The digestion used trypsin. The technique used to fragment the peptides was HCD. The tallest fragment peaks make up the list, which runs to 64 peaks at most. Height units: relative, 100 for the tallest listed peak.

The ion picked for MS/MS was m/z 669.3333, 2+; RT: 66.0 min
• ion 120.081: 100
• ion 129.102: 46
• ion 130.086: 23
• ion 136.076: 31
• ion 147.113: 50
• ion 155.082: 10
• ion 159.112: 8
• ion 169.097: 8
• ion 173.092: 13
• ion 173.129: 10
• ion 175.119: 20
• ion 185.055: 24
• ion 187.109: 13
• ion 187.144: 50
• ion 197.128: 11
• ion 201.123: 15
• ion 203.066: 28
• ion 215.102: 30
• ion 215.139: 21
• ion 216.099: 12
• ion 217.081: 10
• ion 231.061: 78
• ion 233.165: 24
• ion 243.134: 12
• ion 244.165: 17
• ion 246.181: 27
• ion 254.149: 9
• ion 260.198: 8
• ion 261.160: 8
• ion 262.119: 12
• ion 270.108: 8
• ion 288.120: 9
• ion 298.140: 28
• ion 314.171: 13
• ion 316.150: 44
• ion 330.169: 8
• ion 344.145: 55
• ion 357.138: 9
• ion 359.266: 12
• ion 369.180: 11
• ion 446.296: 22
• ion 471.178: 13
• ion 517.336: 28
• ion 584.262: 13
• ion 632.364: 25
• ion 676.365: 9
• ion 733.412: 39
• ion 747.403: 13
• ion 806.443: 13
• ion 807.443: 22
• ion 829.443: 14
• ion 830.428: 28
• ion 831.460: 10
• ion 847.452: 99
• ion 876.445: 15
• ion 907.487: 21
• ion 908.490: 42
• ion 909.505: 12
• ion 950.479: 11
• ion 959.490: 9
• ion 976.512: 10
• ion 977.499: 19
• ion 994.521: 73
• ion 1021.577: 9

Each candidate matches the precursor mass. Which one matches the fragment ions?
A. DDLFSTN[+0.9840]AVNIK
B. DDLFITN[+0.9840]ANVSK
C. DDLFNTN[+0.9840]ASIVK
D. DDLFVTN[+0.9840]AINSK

DDLFNTN[+0.9840]ASIVK, option C.

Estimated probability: 99%
Ions assigned: 147.113 is y1 +K, 246.181 is y2 +V, 359.266 is y3 +I, 446.296 is y4 +S, 517.336 is y5 +A, 632.364 is y6 +N[+0.9840], 733.412 is y7 +T, 847.452 is y8 +N, 994.521 is y9 +F, 231.061 is b2 +DD, 344.145 is b3 +L, 129.102 is y1-18, 130.086 is y1-17, 829.443 is y8-18, 830.428 is y8-17, 976.512 is y9-18, 977.499 is y9-17, 203.066 is a2, 316.150 is a3, 173.129 is SI-28 internal, 201.123 is SI internal, 216.099 is NT internal, 217.081 is TN[+0.9840] internal, 233.165 is LF-28 internal, 261.160 is LF internal, 262.119 is FN internal, 270.108 is TN[+0.9840]A-18 internal, 288.120 is TN[+0.9840]A internal, 120.081 is imm F